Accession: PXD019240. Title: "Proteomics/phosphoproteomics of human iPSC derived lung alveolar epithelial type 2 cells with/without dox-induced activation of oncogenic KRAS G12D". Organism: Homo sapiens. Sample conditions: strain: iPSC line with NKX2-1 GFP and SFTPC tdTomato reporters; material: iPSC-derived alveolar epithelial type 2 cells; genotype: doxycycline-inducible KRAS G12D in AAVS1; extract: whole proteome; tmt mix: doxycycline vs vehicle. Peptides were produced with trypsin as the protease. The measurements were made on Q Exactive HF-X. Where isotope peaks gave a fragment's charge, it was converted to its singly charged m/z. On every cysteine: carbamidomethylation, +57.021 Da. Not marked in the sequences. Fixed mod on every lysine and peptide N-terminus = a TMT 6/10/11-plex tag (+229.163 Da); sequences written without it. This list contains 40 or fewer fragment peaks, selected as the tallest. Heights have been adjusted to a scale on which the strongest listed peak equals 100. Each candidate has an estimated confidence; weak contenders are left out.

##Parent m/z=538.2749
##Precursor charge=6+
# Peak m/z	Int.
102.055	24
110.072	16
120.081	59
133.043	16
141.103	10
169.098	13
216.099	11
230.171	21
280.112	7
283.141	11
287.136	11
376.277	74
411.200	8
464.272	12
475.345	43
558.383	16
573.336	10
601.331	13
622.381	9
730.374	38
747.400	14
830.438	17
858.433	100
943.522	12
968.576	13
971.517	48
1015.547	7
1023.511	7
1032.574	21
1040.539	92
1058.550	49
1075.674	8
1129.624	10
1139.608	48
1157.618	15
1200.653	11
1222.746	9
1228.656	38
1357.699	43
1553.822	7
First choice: AYHEQLSVAEITNACFEPANQM[Oxidation]VK
Estimated probability: 99%
PTMs: oxidation on M22; Formula: C135[13C]8H224N34[15N]2O44S2; Theoretical neutral mass: 3223.6048 Da; Precursor error: +0.3 ppm; Bond coverage: 13 of 23; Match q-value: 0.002
Ions assigned: {"y1": 376.277, "y2": 475.345, "y3": 622.381, "y7": 1032.574, "b2": 464.272, "b3": 601.331, "b4": 730.374, "b5": 858.433, "b6": 971.517, "b7": 1058.550, "b8": 1157.618, "b9": 1228.656, "b10": 1357.699, "y3-CH4SO": 558.383, "y7-CH4SO": 968.576, "y7-NH3": 1015.547, "b7-H2O": 1040.539, "b8-H2O": 1139.608, "b12-H2O": 1553.822, "b16-H2O^2+": 1023.511, "a3": 573.336, "a5": 830.438, "a6": 943.522, "a8": 1129.624, "a9": 1200.653, "int PA-CO": 141.103, "int PA": 169.098, "int TN": 216.099, "int PAN": 283.141, "int TNA": 287.136, "int PANQ": 411.200, "Imm-E": 102.055, "Imm-H": 110.072, "Imm-F": 120.081, "Imm-C(cam)": 133.043, "whole tag": 230.171}